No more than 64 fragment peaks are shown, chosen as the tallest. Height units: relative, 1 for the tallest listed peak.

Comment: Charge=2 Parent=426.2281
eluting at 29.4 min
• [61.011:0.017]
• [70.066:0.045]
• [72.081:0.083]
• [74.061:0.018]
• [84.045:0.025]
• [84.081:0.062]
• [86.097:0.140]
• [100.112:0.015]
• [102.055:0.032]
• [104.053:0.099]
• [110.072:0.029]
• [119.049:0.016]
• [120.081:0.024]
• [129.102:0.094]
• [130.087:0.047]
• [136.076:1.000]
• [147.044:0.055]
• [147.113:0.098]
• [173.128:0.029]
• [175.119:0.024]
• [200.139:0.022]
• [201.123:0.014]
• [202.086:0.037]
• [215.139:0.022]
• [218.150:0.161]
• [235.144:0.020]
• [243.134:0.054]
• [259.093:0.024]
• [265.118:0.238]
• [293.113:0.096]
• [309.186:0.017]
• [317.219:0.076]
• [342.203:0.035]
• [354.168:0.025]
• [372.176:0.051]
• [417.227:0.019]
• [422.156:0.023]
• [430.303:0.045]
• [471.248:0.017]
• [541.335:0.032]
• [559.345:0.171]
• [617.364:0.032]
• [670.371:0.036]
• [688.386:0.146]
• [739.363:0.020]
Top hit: YEELVAK (confidence 0.99)
Mods: none; Chemical formula: C39H62N8O13; Monoisotopic mass: 850.4436 Da; Mass error: -2.3 ppm; Backbone bonds with an ion: 6 of 6; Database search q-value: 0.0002; Order taken from the database: none
What each peak is:
* 72.08 = imm(V)
* 84.05 = imm(E-H2O)
* 84.08 = imm(K-NH3)
* 86.10 = imm(L/I)
* 102.06 = imm(E)
* 129.10 = y1-H2O
* 130.09 = y1-NH3
* 136.08 = imm(Y)
* 147.11 = y1
* 200.14 = y2-H2O
* 201.12 = y2-NH3
* 215.14 = int EL-CO
* 218.15 = y2
* 243.13 = int EL
* 259.09 = int EE
* 265.12 = a2
* 293.11 = b2
* 317.22 = y3
* 342.20 = int ELV
* 354.17 = int EEL-H2O
* 372.18 = int EEL
* 417.23 = precursor-H2O^2
* 422.16 = b3
* 430.30 = y4
* 471.25 = int EELV
* 541.34 = y5-H2O
* 559.35 = y5
* 670.37 = y6-H2O
* 688.39 = y6

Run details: Derived from Methylocystis hydrogenophila. Conditions of this sample: strain: SC2; material: cells. enzyme=trypsin. Tandem mass spectra were obtained on Q Exactive.